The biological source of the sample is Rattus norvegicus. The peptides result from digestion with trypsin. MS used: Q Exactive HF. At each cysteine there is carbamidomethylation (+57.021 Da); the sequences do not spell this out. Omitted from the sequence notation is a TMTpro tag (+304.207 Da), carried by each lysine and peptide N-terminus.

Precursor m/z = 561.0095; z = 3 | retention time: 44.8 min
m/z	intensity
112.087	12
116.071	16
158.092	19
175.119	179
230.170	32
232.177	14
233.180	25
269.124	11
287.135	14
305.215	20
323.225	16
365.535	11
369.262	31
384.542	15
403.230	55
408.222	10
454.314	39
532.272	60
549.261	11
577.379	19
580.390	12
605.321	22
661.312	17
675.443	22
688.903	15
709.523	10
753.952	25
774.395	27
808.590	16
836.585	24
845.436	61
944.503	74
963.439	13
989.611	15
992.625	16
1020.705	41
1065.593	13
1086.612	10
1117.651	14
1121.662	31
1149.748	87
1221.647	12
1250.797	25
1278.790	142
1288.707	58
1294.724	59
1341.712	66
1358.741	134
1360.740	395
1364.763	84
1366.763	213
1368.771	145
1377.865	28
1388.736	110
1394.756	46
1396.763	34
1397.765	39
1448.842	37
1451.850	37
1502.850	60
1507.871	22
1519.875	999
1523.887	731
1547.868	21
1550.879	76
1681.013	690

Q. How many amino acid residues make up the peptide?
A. 9 amino acid residues.

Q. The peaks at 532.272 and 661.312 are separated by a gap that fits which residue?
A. Here the gap is 129.040, a match for glutamate (E) with its residue mass of 129.043.

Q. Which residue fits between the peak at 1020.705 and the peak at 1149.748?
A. Observed difference: 129.043. Matching residue: glutamate (E). Residue mass: 129.043.

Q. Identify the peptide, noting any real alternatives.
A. {"KVALEEVER": "99%"}

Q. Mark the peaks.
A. 1681.013 is parent; 175.119 is y(1); 1278.790 is b(6); 1149.748 is b(5); 944.503 is y(8); 845.436 is y(7); 532.272 is y(4); 403.230 is y(3); 1020.705 is b(4); 454.314 is b(3)^2; 369.262 is b(1)^2; 1377.865 is b(7); 774.395 is y(6); 1250.797 is a(6); 753.952 is b(8)^2; 836.585 is b(2); 305.215 is intact tag; 158.092 is y(1)-17; 661.312 is y(5); 808.590 is a(2); 287.135 is y(2)-17; 112.087 is Imm-R-17; 709.523 is a(1)

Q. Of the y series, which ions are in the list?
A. y1, y3, y4, y5, y6, y7 and y8.

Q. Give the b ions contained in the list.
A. b1, b2, b3, b4, b5, b6, b7 and b8.

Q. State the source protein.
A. Plectin (Plec, P30427), residues 2145 to 2153.